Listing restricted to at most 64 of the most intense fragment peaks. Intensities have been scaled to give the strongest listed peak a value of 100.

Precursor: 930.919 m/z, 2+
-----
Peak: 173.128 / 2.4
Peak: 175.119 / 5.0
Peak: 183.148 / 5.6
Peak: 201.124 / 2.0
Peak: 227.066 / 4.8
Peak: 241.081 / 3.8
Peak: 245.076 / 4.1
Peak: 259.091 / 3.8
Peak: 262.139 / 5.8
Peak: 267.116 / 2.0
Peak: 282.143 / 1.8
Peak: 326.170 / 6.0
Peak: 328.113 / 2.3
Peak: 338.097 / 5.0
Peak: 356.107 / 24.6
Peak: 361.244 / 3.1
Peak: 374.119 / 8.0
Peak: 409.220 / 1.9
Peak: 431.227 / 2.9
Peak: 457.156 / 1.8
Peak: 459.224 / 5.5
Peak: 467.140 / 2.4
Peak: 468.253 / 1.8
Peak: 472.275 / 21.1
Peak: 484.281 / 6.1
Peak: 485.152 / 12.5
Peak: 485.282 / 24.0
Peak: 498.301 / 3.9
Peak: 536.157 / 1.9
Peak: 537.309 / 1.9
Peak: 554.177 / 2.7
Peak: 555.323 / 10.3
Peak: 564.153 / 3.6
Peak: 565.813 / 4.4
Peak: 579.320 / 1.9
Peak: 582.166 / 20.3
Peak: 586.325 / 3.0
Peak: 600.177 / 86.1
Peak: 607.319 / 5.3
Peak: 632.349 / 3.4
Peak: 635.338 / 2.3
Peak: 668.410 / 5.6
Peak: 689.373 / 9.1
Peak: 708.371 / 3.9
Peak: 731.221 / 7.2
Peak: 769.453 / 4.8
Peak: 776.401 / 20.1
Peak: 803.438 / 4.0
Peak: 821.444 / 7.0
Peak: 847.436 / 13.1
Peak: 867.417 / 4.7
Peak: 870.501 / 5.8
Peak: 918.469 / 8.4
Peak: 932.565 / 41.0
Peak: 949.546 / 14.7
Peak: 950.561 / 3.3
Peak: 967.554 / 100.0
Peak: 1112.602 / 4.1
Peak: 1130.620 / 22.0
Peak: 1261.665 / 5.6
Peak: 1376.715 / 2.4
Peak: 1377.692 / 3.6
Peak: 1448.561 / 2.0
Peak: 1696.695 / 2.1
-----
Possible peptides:
1) [Gln->pyro-Glu]-QDEEDMYPTTLGHTIK: 0.99
Mods: cyclisation to pyroglutamate on the N-terminus
Elemental formula: C80H121N19O30S
Theoretical neutral mass: 1859.8247 Da
Matched intensity: 63%
Bonds covered: 12 of 15
Observed mass: 1859.823 Da
Order not fixed by the main ion series: Q1-D2, T14-K16
Explained peaks: 967.55 [y9]; 600.18 [b5]; 356.11 [b3]; 1130.62 [y10]; 582.17 [b5-H2O]; 949.55 [y9-H2O]; 485.15 [b4]; 555.32 [y5]; 374.12 [internal DEE]; 731.22 [b6]; 484.28 [y9++]; 870.50 [y8]; 1261.67 [y11]; 668.41 [y6]; 607.32 [internal PTTLGH]; 338.10 [b3-H2O]; 227.07 [b2]; 769.45 [y7]; 565.81 [y10++]; 1112.60 [y10-H2O]; 245.08 [internal DE]; 498.30 [y4]; 259.09 [internal EE]; 241.08 [internal EE-H2O]; 361.24 [y3]; 467.14 [b4-H2O]; 328.11 [a3]; 1696.70 [b15-H2O]; 537.31 [y5-H2O]; 409.22 [internal TLGH]; 457.16 [a4]

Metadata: Organism of origin: Nicotiana benthamiana. Sample details: material: leaf; treatment: AZD-8055 (TOR inhibitor); dose: 10 µM. Proteins were digested with trypsin. Instrument and fragmentation method: Q Exactive, HCD.